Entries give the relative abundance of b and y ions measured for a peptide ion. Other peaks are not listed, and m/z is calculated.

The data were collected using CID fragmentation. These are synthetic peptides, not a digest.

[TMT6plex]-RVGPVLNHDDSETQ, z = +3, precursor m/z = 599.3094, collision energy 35
-----
774.902 = 100 (b12++)
666.865 = 75 (b10++)
609.351 = 46 (b9++)
579.226 = 38 (y5)
551.838 = 36 (b8++)
464.199 = 34 (y4)
248.124 = 31 (y2)
694.253 = 28 (y6)
483.308 = 20 (b7++)
542.361 = 20 (b3)
825.426 = 20 (b13++)
416.159 = 16 (y7++)
831.312 = 16 (y7)
710.381 = 11 (b11++)
426.287 = 10 (b6++)
485.340 = 10 (b2)
851.566 = 10 (b6)
945.354 = 10 (y8)
369.745 = 8 (b5++)
965.609 = 8 (b7)
738.482 = 7 (b5)
386.271 = 5 (b1)
473.181 = 5 (y8++)
529.723 = 5 (y9++)
271.684 = 3 (b3++)
320.211 = 3 (b4++)
656.294 = 3 (y12++)
377.167 = 2 (y3)
705.828 = 2 (y13++)
1058.438 = 2 (y9)
-----

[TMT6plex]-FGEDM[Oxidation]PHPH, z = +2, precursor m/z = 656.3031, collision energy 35
-----
678.330 = 100 (b4)
1059.477 = 66 (b7)
253.130 = 44 (y2)
530.242 = 43 (b7++)
634.277 = 37 (y5)
825.365 = 17 (b5)
578.768 = 13 (b8++)
563.303 = 11 (b3)
390.188 = 9 (y3)
487.241 = 8 (y4)
749.304 = 5 (y6)
377.239 = 4 (b1)
935.368 = 3 (y8)
434.260 = 2 (b2)
1156.529 = 2 (b8)
-----

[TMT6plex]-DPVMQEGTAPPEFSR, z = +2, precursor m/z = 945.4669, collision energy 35
-----
1545.737 = 100 (y14)
732.367 = 91 (y6)
1158.566 = 64 (b9)
345.197 = 63 (b1)
961.474 = 42 (y9)
929.460 = 41 (b6)
672.359 = 26 (b4)
1349.615 = 23 (y12)
904.452 = 21 (y8)
803.405 = 20 (y7)
800.417 = 19 (b5)
1087.529 = 19 (b8)
1090.516 = 16 (y10)
1218.575 = 16 (y11)
409.219 = 15 (y3)
541.318 = 14 (b3)
635.315 = 9 (y5)
1481.714 = 9 (b12)
986.481 = 8 (b7)
442.250 = 6 (b2)
1255.619 = 4 (b10)
1448.684 = 4 (y13)
773.372 = 3 (y14++)
1628.783 = 2 (b13)
1715.815 = 2 (b14)
481.241 = 1 (y9++)
538.262 = 1 (y4)
675.311 = 1 (y12++)
-----

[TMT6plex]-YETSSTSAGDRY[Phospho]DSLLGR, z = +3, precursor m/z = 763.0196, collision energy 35
-----
871.859 = 100 (b13++)
545.341 = 67 (y5)
530.253 = 40 (y8++)
1028.459 = 26 (b16++)
971.917 = 20 (b15++)
1056.505 = 19 (b8)
745.835 = 18 (y13++)
1228.553 = 18 (b10)
522.276 = 17 (b2)
883.391 = 15 (y16++)
616.277 = 12 (y10++)
710.356 = 10 (b4)
915.375 = 10 (b14++)
651.796 = 9 (y11++)
898.436 = 9 (b6)
345.224 = 8 (y3)
695.312 = 8 (y12++)
692.831 = 7 (b11++)
814.346 = 7 (b12++)
797.388 = 6 (b5)
832.867 = 6 (y15++)
393.234 = 5 (b1)
587.766 = 5 (y9++)
623.324 = 5 (b3)
660.367 = 5 (y6)
903.397 = 5 (y7)
985.468 = 5 (b7)
458.309 = 4 (y4)
789.351 = 4 (y14++)
232.140 = 3 (y2)
947.913 = 3 (y17++)
1059.498 = 3 (y8)
1113.526 = 3 (b9)
1231.547 = 1 (y10)
-----

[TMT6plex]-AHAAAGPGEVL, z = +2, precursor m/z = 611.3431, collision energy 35
-----
545.796 = 100 (b10++)
496.262 = 92 (b9++)
651.378 = 17 (b5)
708.399 = 13 (b6)
571.309 = 10 (y6)
580.340 = 9 (b4)
514.287 = 7 (y5)
431.740 = 5 (b8++)
642.346 = 4 (y7)
509.303 = 3 (b3)
991.516 = 3 (b9)
354.703 = 2 (b6++)
438.266 = 2 (b2)
713.383 = 2 (y8)
784.420 = 1 (y9)
-----

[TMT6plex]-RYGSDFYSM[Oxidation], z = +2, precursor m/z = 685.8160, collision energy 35
-----
404.711 = 100 (b5++)
808.415 = 57 (b5)
603.293 = 44 (b8++)
559.777 = 28 (b7++)
563.217 = 16 (y4)
1118.547 = 13 (b7)
478.245 = 10 (b6++)
253.085 = 9 (y2)
955.484 = 7 (b6)
1205.579 = 4 (b8)
386.271 = 3 (b1)
416.149 = 2 (y3)
678.244 = 2 (y5)
985.361 = 2 (y8)
606.356 = 1 (b3)
693.388 = 1 (b4)
-----

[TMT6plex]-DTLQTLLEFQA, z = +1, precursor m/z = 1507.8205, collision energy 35
-----
1143.646 = 100 (b8)
1014.603 = 67 (b7)
1290.714 = 64 (b9)
901.519 = 57 (b6)
1418.773 = 56 (b10)
788.435 = 31 (b5)
687.387 = 27 (b4)
559.329 = 7 (b3)
446.245 = 3 (b2)
-----

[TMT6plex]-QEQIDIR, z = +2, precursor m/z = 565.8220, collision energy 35
-----
843.441 = 100 (b5)
288.203 = 71 (y2)
487.271 = 4 (b2)
175.119 = 3 (y1)
615.330 = 2 (b3)
644.373 = 2 (y5)
728.414 = 2 (b4)
956.525 = 2 (b6)
358.229 = 1 (b1)
-----

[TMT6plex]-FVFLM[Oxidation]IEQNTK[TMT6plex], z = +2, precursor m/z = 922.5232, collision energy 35
-----
734.408 = 100 (y10++)
848.468 = 100 (y5)
736.460 = 80 (b4)
376.276 = 60 (y1)
377.239 = 60 (b1)
476.307 = 60 (b2)
623.375 = 60 (b3)
719.425 = 60 (y4)
883.495 = 60 (b5)
961.552 = 60 (y6)
477.323 = 40 (y2)
1108.587 = 40 (y7)
1368.740 = 40 (y9)
591.366 = 20 (y3)
996.579 = 20 (b6)
1125.622 = 20 (b7)
1468.771 = 20 (b10)
-----

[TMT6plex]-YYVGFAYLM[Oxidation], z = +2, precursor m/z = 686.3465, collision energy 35
-----
1093.556 = 100 (b7)
930.492 = 91 (b6)
1206.640 = 85 (b8)
279.137 = 36 (y2)
442.201 = 36 (y3)
859.455 = 35 (b5)
513.238 = 23 (y4)
655.365 = 18 (b3)
717.328 = 14 (y6)
556.297 = 8 (b2)
816.396 = 7 (y7)
712.387 = 6 (b4)
660.306 = 4 (y5)
393.234 = 2 (b1)
979.459 = 2 (y8)
-----

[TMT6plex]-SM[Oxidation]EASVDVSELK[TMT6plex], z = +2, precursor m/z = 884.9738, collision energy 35
-----
804.503 = 100 (y5)
965.445 = 64 (b7)
489.360 = 34 (y2)
919.530 = 34 (y6)
1176.667 = 31 (y9)
705.434 = 28 (y4)
1105.630 = 28 (y8)
376.276 = 25 (y1)
1280.588 = 19 (b10)
1393.672 = 15 (b11)
593.280 = 13 (b3)
1018.598 = 13 (y7)
1064.513 = 13 (b8)
618.402 = 10 (y3)
850.418 = 10 (b6)
664.317 = 9 (b4)
751.349 = 9 (b5)
1305.710 = 9 (y10)
317.202 = 6 (b1)
1151.545 = 5 (b9)
464.238 = 3 (b2)
1452.745 = 3 (y11)
-----

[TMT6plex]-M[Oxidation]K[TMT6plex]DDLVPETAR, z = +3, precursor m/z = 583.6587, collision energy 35
-----
482.762 = 100 (b4++)
450.743 = 99 (y8++)
785.452 = 87 (y7)
393.229 = 66 (y7++)
900.479 = 46 (y8)
701.886 = 41 (b8++)
573.299 = 40 (y5)
425.249 = 36 (b3++)
347.204 = 30 (y3)
539.304 = 20 (b5++)
787.929 = 17 (b10++)
588.839 = 15 (b6++)
686.885 = 10 (y10++)
672.367 = 8 (y6)
175.119 = 6 (y1)
752.410 = 4 (b9++)
377.206 = 3 (b1)
287.153 = 2 (y5++)
637.365 = 2 (b7++)
734.464 = 2 (b2)
1077.601 = 2 (b5)
1176.670 = 2 (b6)
246.156 = 1 (y2)
367.735 = 1 (b2++)
476.246 = 1 (y4)
1015.505 = 1 (y9)
-----

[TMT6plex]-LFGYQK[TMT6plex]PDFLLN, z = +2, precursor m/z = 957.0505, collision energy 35
-----
704.405 = 100 (b8++)
834.482 = 73 (b10++)
891.024 = 73 (b11++)
777.940 = 32 (b9++)
598.366 = 14 (b6++)
1195.724 = 14 (b6)
838.466 = 8 (b5)
343.254 = 6 (b1)
490.323 = 6 (b2)
710.407 = 5 (b4)
547.344 = 4 (b3)
718.377 = 3 (y6)
1075.635 = 3 (y7)
1407.804 = 3 (b8)
1423.778 = 3 (y10)
1554.872 = 3 (b9)
1570.847 = 3 (y11)
683.882 = 1 (y9++)
1203.693 = 1 (y8)
1667.956 = 1 (b10)
-----